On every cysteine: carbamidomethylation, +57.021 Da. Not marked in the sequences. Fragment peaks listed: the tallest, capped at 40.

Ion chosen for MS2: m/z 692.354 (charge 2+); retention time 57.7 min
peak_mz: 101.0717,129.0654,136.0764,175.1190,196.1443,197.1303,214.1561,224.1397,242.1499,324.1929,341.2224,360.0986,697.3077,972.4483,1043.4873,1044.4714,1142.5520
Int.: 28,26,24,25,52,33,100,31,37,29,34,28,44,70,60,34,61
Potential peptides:
1. QIVAGAFSYSGQR 90%
Mods: none | Formula: C61H94N18O19 | Theoretical neutral mass: 1382.6943 Da | Share of listed intensity explained: 73% | Bond coverage: 4 of 12 | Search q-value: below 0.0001 | Protein's organism: Streptococcus pneumoniae | Stretches of unproven order: Q1-I2, G5-Q12
Ion assignments:
101.0717 → a1
129.0654 → int AG
136.0764 → imm. Y
175.1190 → y1
214.1561 → a2
224.1397 → b2-H2O
242.1499 → b2
324.1929 → b3-NH3
341.2224 → b3
972.4483 → y9
1043.4873 → y10
1142.5520 → y11

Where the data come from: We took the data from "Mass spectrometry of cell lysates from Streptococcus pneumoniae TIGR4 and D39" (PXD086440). Species listed for the study: Streptococcus pneumoniae TIGR4 and Streptococcus pneumoniae D39. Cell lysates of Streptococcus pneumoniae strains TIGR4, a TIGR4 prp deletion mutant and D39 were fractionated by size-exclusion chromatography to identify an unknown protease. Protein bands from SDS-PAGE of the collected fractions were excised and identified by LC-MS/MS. Experimental condition: strain: D39; genotype: wild type; material: cell lysate; extract: size-exclusion fractions 4-5, >10 kDa, SDS-PAGE band. The peptides result from digestion with trypsin. The spectra were recorded on Q Exactive HF.